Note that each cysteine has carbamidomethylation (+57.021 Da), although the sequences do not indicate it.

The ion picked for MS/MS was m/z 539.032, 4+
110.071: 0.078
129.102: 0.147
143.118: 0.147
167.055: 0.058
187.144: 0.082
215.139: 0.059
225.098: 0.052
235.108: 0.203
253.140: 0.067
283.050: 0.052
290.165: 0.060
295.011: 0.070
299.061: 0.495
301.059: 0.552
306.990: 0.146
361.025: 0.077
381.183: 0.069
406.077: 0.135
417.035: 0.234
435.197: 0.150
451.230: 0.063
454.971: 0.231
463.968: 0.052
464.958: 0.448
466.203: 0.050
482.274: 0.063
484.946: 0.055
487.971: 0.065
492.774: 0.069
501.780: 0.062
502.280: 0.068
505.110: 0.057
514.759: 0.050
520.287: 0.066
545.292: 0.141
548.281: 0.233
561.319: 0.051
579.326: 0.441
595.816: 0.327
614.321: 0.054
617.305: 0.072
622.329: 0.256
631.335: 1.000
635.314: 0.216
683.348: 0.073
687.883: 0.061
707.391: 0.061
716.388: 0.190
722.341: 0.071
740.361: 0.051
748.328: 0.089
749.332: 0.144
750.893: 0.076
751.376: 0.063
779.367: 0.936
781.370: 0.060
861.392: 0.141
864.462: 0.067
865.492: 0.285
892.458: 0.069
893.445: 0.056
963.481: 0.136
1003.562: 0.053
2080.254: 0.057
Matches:
  DRYLSSGIATSHSAKPPTHK (confidence 99%)
PTMs: none
Monoisotopic mass: 2152.1025 Da
Source protein: StAR-related lipid transfer protein 3 (STARD3, Q14849)
Residues: 358-377
Peak identities: 110.07 = immonium H, 129.10 = y1-H2O+, 225.10 = internal SH, 290.17 = y5++, 381.18 = b7-H2O++, 435.20 = b3+, 482.27 = y4+, 492.77 = y9-H2O++, 501.78 = y9++, 502.28 = y9++ isotope, 520.29 = a4+, 545.29 = y10++, 548.28 = b4+, 561.32 = y5-H2O+, 579.33 = y5+, 595.82 = y11++, 617.31 = b5-H2O+, 622.33 = y12-H2O++, 631.34 = y12++, 635.31 = b5+, 687.88 = y13++, 707.39 = y14-H2O++, 716.39 = y14++, 722.34 = b6+, 750.89 = y15-H2O++, 751.38 = a7+, 779.37 = b7+, 865.49 = y8+, 892.46 = b8+, 963.48 = b9+

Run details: Organism of origin: Homo sapiens. Enzymatic digestion was performed using trypsin. Fragmentation | HCD.